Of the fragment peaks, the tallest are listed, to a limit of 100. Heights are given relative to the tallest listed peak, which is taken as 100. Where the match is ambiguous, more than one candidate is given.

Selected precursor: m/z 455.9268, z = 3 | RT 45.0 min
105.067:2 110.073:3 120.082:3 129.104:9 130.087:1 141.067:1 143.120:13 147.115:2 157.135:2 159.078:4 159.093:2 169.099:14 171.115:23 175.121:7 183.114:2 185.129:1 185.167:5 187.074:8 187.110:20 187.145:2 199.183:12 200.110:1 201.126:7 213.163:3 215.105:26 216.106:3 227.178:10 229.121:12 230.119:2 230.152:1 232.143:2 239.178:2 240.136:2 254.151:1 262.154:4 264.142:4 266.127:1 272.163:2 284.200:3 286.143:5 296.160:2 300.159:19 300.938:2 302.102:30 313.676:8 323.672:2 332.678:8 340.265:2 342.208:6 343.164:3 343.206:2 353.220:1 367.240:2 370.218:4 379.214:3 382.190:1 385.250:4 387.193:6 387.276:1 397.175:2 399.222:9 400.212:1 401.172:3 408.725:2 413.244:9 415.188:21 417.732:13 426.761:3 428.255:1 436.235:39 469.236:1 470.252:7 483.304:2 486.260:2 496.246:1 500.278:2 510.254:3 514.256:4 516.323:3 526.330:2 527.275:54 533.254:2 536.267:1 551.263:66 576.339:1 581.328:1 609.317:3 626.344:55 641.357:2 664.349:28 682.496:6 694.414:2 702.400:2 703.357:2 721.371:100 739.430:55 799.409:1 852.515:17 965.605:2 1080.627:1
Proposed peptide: VDADLIIVGAHSR - 99%
Mods: none; Elemental formula: C59H100N18O19; Explained intensity: 44%; Cleavages seen: 11 of 12; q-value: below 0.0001; Neutral mass: 1364.759 Da
Peak identities:
- immonium H, 110.073
- y1, 175.121
- a2, 187.110
- y3²⁺, 200.110
- b2, 215.105
- b2 13C, 216.106
- y2, 262.154
- y5²⁺, 264.142
- internal GAH, 266.127
- b3, 286.143
- internal ADL, 300.159
- internal DAD, 302.102
- y6²⁺, 313.676
- internal LII, 340.265
- internal DLI, 342.208
- y7²⁺, 370.218
- y3-NH3, 382.190
- b4, 401.172
- internal ADLI, 413.244
- internal DADL, 415.188
- y8²⁺, 426.761
- y4, 470.252
- y9²⁺, 483.304
- a5, 486.260
- b5-H2O, 496.246
- b5, 514.256
- y5, 527.275
- y11²⁺, 576.339
- y6-NH3, 609.317
- y6, 626.344
- y7, 739.430
- y8, 852.515
- y9, 965.605
- y10, 1080.627
Probable co-eluting peptide: AQHQAMWEVLR, 3+, precursor 456.91. Ions: y3 387.276, y4 516.323, b5 536.267, y5 702.400

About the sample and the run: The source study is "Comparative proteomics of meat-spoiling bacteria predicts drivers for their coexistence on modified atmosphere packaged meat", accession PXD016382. The protein sample was treated with trypsin for digestion. Peptides were fragmented with HCD and the spectra were recorded on Q Exactive HF-X.